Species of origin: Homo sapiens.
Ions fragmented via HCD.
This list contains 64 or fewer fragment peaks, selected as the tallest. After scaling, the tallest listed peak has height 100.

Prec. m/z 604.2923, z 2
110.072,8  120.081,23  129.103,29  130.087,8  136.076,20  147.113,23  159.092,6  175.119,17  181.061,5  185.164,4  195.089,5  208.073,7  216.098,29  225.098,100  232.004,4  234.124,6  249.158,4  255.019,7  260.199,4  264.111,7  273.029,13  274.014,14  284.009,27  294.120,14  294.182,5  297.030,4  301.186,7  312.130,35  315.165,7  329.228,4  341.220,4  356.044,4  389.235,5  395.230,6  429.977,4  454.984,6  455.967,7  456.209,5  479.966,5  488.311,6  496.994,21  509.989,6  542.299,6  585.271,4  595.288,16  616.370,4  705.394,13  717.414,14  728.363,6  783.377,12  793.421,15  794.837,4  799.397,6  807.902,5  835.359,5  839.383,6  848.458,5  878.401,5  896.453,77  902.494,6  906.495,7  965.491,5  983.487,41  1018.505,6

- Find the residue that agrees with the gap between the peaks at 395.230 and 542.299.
  gap=147.069; residue=phenylalanine (F); residue mass=147.068

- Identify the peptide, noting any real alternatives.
  - SHSPAGEFTFK (confident, 99%)

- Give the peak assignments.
  y1 +K at 147.113, y2 +F at 294.182, y3 +T at 395.230, y4 +F at 542.299, y6 +GE at 728.363, y7 +A at 799.397, y8 +P at 896.453, y9 +S at 983.487, b2 +SH at 225.098, b3 +S at 312.130, y1-H2O at 129.103, y1-NH3 at 130.087, b3-H2O at 294.120, prec-H2O(2+) at 595.288, Imm-H at 110.072, Imm-F at 120.081

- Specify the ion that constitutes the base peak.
  The signal at m/z 225.098 is annotated b2: the first 2 residues (SH), charge 1+.